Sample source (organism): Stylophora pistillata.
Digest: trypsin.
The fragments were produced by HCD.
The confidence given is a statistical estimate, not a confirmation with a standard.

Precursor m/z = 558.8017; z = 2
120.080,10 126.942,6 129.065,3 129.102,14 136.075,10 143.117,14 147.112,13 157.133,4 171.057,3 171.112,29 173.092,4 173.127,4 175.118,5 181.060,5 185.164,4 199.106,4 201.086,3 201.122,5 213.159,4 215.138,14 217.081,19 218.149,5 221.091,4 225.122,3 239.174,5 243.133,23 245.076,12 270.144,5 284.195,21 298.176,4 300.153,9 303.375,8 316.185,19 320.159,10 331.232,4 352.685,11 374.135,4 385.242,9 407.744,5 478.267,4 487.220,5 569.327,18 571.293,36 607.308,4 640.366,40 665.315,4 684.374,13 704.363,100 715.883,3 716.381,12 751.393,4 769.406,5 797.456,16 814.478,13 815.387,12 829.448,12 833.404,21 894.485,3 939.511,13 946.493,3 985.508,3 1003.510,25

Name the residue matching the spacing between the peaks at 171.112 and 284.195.
Here the gap is 113.083, a match for leucine or isoleucine (L/I) with its residue mass of 113.084.

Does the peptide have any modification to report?
Reportable modification: yes; oxidation on M7.

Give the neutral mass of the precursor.
1115.589 Da [(m/z − 1.00728) × 2].

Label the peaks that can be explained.
y1 +K 147.112, y2 +A 218.149, y3 +I 331.232, y4 +M(+15.99) 478.267, y5 +E 607.308, y6 +P 704.363, y6^2 352.685, y7 +E 833.404, y8 +L 946.493, y9 +G 1003.510, b2 +LG 171.112, b3 +L 284.195, y1-18 129.102, y2-17 201.122, y6-64 640.366, y7-64 769.406, y7-18 815.387, y9-64 939.511, a2 143.117, int(GLE) 300.153, int(PEM(+15.99)) 374.135, int(PEM(+15.99)I) 487.220

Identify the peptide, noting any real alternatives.
#1 LGLEPEM(+15.99)IAK: 0.99

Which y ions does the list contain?
y1, y2, y3, y4, y5, y6, y7, y8 and y9.

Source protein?
3-hydroxyisobutyrate dehydrogenase (HIBADH, A0A2B4SD57), residues 291 to 300.